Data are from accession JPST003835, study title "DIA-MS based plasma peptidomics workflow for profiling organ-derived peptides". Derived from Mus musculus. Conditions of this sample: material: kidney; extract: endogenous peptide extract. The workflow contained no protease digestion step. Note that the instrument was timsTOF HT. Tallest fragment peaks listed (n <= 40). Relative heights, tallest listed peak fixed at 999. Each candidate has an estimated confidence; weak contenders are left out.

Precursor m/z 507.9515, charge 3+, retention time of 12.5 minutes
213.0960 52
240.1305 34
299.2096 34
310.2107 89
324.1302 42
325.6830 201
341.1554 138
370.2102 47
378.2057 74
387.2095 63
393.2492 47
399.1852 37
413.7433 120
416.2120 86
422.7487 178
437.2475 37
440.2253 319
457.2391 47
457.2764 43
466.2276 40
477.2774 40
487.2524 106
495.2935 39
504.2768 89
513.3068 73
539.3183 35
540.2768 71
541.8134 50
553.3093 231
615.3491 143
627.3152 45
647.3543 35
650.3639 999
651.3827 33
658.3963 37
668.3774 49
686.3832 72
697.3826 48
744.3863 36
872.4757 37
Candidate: KTADAKASVPLVQGH, probability 0.99
Elemental formula: C66H112N20O21
Theoretical neutral mass: 1520.8311 Da
Share of listed intensity explained: 72%
From protein: Pyridoxal phosphate homeostasis protein (Plpbp, Q9Z2Y8)
Location: 260-274
Neutral mass: 1520.833 Da
Peak labels: 213.0960 [y2], 310.2107 [int. VPL], 324.1302 [y3-NH3], 325.6830 [y6++], 341.1554 [y3], 378.2057 [b8-H2O++], 387.2095 [b8++], 399.1852 [b4-NH3], 416.2120 [b4], 440.2253 [y4], 487.2524 [b5], 495.2935 [int. PLVQG], 541.8134 [b11++], 553.3093 [y5], 615.3491 [b6], 650.3639 [y6], 668.3774 [b7-H2O], 686.3832 [b7], 697.3826 [y14++], 872.4757 [b9]